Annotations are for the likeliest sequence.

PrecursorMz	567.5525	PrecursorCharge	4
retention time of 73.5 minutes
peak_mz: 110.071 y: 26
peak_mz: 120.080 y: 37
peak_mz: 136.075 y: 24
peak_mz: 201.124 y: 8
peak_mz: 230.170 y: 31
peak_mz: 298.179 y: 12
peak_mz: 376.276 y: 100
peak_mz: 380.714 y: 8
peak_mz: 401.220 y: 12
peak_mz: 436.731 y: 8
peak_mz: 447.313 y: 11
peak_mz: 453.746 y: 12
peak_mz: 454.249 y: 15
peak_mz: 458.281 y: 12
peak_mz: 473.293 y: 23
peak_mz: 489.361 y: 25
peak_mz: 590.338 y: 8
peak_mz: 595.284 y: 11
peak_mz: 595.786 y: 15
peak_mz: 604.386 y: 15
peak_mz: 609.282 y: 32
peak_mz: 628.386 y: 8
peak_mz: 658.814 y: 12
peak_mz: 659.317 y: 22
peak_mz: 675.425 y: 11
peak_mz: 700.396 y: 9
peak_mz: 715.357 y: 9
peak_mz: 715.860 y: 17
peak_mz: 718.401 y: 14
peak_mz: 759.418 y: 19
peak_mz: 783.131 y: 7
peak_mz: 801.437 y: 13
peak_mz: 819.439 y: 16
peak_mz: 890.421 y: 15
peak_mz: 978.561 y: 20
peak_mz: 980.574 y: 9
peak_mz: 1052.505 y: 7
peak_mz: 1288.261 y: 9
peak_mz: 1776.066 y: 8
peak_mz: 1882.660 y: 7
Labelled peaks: y1 at 376.276; Imm-F at 120.080; b8++ at 609.282; intact tag at 230.170; Imm-H at 110.071; y2 at 489.361; Imm-Y at 136.075; b2 at 473.293; y3 at 604.386; b9++ at 658.814; y4 at 675.425; b10++ at 715.357
Match: DK[TMT6plex]FNEC[Carbamidomethyl]GHVLYADIK[TMT6plex]
Confidence: 99%
Modifications: a TMT 6/10/11-plex tag on K2, carbamidomethylation on C6 and a TMT 6/10/11-plex tag on K15 | Calculated monoisotopic mass: 2266.1822 Da | Intensity explained: 51% | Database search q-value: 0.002 | Protein match: RRM domain-containing protein (HNRNPM, A0ABI7ZIK1) | Precursor neutral mass: 2266.181 Da | Order not shown by the fragments: D1-K2, F3-H8

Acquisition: The sample was obtained from Felis catus. Sample details: material: kidney medulla. Proteins were subjected to digestion with trypsin. Run on Orbitrap Fusion Lumos.